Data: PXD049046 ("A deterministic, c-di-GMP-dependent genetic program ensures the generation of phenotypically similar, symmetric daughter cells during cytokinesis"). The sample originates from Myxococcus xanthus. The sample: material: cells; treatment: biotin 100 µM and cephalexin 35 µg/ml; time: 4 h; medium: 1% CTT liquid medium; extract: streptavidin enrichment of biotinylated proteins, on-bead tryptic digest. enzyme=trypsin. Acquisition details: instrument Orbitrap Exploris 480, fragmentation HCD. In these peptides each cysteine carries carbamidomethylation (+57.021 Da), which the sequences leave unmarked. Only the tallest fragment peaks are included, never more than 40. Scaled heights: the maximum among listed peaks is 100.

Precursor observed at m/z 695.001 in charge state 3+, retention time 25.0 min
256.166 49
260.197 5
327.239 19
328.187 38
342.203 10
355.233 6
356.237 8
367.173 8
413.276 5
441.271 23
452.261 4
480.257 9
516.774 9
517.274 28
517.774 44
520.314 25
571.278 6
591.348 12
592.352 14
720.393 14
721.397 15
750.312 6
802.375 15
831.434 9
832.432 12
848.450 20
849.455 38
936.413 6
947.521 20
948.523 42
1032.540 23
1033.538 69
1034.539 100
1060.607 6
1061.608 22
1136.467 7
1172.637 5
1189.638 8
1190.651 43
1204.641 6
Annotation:
ion	m/z
y13++	802.375
b5	480.257
b4	367.173
y9	1136.467
y6	750.312
a5	452.261
Hits:
#1 ASAHIPELKAEWAEDMER	possible, 60%
Likely also present: VVELVQEAPYLK (2+, m/z 694.40): y2 260.197, b3 328.187, b4 441.271, y4 520.314, y5 591.348, y6 720.393, y7 848.450, y8 947.521, y9 1060.607